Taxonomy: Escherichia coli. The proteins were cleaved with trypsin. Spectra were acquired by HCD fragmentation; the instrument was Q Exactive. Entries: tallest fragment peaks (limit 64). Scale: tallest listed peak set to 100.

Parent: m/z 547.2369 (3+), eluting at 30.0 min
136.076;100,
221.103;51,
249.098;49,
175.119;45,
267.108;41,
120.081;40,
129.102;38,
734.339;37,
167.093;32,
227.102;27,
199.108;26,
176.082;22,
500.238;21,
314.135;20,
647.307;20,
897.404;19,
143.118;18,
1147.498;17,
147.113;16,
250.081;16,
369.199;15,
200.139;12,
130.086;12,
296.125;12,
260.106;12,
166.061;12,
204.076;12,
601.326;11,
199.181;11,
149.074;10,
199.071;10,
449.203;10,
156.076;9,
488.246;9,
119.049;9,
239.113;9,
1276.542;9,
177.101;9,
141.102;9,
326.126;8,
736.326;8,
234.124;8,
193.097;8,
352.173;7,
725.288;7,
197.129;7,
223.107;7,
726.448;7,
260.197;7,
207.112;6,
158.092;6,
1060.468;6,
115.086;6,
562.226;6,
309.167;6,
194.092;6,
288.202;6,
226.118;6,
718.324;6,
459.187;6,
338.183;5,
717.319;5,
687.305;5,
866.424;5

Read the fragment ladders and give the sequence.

The precursor at m/z 547.2369 with charge 3+ has a neutral mass of 1638.689 Da.

Stepping through the y ions from the C-terminus, beginning from water plus a proton (19.018):
y1 175.119: +156.101 = R
y2 369.199: +194.080 = H(+57.02)
y3 500.238: +131.039 = M
y4 647.307: +147.069 = F
y5 734.339: +87.032 = S
y6 897.404: +163.065 = Y
y7 1060.468: +163.064 = Y
y8 1147.498: +87.030 = S
y9 1276.542: +129.044 = E
Whole peptide (MH+) minus the last y ion: 363.15 = a gap, not read here

So far the sequence reads {363.15}ESYYSFMH(+57.02)R, with masses in place of the unread parts.

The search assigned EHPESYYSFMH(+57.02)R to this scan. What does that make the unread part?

EHP weighs 363.154, for the gap of 363.15.
Its calculated mass is 1638.689 Da, and the precursor gives 1638.689.

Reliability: 0.90
Labelled peaks:
120.081 Imm-F
136.076 Imm-Y
158.092 y1-NH3
175.119 y1
199.108 internal PE-CO
227.102 internal PE
239.113 a2
249.098 b2-H2O
267.108 b2
296.125 internal PES-H2O
314.135 internal PES
326.126 internal MH(+57.02)
352.173 y2-NH3
369.199 y2
449.203 y6^2
500.238 y3
562.226 b5-H2O
647.307 y4
687.305 y10^2
717.319 y5-NH3
725.288 b6-H2O
734.339 y5
897.404 y6
1060.468 y7
1147.498 y8
1276.542 y9